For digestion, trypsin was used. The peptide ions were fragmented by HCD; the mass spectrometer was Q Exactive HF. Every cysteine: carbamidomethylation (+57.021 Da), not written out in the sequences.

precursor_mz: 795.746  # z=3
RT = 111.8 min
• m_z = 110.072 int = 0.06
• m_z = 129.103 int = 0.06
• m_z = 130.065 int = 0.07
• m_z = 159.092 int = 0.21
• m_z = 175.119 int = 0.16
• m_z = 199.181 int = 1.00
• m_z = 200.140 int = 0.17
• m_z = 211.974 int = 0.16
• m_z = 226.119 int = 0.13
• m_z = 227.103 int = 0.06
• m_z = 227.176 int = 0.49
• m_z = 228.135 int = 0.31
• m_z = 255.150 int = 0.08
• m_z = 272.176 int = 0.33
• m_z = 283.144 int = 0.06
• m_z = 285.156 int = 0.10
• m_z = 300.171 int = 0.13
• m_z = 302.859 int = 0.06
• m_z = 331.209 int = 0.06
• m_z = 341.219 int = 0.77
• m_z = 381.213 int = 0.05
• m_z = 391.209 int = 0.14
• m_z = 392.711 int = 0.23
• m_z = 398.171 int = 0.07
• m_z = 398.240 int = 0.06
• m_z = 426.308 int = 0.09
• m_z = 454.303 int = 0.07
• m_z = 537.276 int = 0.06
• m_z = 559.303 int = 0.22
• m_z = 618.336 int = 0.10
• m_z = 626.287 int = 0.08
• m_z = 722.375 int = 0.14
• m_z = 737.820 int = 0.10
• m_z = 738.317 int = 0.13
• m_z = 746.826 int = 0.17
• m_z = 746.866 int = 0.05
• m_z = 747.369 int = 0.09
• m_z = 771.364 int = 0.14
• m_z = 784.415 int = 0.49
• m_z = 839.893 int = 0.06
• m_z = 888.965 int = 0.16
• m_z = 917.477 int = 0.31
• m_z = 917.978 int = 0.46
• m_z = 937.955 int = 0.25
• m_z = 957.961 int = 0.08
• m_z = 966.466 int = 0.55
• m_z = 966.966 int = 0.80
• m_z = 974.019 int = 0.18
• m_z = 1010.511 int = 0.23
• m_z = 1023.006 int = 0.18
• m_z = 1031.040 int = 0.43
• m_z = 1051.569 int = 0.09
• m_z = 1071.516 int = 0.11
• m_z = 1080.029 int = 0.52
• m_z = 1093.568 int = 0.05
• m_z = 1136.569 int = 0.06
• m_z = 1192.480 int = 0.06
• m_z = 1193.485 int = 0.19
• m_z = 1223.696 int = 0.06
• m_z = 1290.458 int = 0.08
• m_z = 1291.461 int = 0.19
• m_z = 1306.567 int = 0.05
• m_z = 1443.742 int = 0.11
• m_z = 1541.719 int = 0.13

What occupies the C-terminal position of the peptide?
R (arginine).

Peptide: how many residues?
22 residues long.

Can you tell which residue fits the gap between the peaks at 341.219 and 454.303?
The gap comes to 113.084. The residue that fits is leucine or isoleucine (L/I), residue mass 113.084.

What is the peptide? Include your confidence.
IINLGPVHPGPLS(ph)PEPQPMGVR
Match confidence: 0.99
Lower-ranked matches: n/a

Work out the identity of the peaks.
199.181 [a(2)]; 966.966 [y(18)^2 M+1]; 341.219 [b(3)]; 966.466 [y(18)^2]; 1080.029 [y(20)^2]; 227.176 [b(2)]; 784.415 [y(7)]; 917.978 [y(18)-H3PO4^2 M+1]; 1031.040 [y(20)-H3PO4^2]; 228.135 [internal IN]; 917.477 [y(18)-H3PO4^2]; 937.955 [y(17)^2]; 1010.511 [y(9)]; 392.711 [y(7)^2]; 559.303 [y(5)]; 1023.006 [y(19)^2]; 974.019 [y(19)-H3PO4^2]; 200.140 [internal IN-CO]; 888.965 [y(17)-H3PO4^2]; 175.119 [y(1)]; 771.364 [y(14)^2]; 391.209 [internal GPVH]; 722.375 [y(14)-H3PO4^2]; 1541.719 [y(14)]; 226.119 [internal PQ]; 1071.516 [y(20)-NH3^2]; 1443.742 [y(14)-H3PO4]; 285.156 [internal NLG]; 426.308 [a(4)]; 454.303 [b(4)]; 839.893 [y(15)^2]; 331.209 [y(3)]; 1136.569 [y(21)^2]; 398.240 [internal INLG]; 227.103 [internal PE]; 110.072 [Imm-H]